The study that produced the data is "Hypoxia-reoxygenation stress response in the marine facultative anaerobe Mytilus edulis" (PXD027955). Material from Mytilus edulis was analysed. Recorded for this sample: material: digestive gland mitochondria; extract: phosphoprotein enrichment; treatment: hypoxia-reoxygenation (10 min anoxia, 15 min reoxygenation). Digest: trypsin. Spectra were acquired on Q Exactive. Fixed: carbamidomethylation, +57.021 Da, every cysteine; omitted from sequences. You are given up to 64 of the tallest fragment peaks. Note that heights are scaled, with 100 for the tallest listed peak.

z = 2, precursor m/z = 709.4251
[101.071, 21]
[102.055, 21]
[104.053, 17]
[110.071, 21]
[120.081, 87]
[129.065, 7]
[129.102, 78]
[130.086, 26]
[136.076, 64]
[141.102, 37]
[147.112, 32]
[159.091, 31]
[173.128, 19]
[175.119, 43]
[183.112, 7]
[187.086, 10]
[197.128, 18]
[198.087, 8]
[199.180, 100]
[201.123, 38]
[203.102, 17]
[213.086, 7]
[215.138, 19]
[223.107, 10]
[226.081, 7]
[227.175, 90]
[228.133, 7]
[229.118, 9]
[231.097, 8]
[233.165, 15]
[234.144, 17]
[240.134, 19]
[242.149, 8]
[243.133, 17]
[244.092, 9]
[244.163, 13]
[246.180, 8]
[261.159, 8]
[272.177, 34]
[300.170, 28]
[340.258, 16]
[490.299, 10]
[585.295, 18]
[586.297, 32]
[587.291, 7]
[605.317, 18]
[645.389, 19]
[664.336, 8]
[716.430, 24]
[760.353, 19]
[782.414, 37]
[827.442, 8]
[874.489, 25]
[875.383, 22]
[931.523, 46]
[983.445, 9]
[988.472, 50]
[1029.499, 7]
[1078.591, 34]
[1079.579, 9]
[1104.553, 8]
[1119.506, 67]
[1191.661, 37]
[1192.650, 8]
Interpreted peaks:
147.112,y1 +K
234.144,y2 +S
645.389,y6
716.430,y7 +A
931.523,y9 +SQ
1078.591,y10 +F
1191.661,y11 +L
227.175,b2 +II
340.258,b3 +L
129.102,y1-H2O
130.086,y1-NH3
199.180,a2
101.071,Imm-Q
120.081,Imm-F
Assignment: IILFSQAANIISK (high, 99%)
Elemental formula: C66H112N16O18 | Theoretical neutral mass: 1416.8341 Da | Backbone bonds with an ion: 7 of 12 | Species: Mytilus edulis | Observed mass: 1416.836 Da
Probably mixed in: IWMLDNENLDR/2 at m/z 709.84, with y1 175.119, b2 300.170, y6 760.353, y7 875.383, y8 988.472, y9 1119.506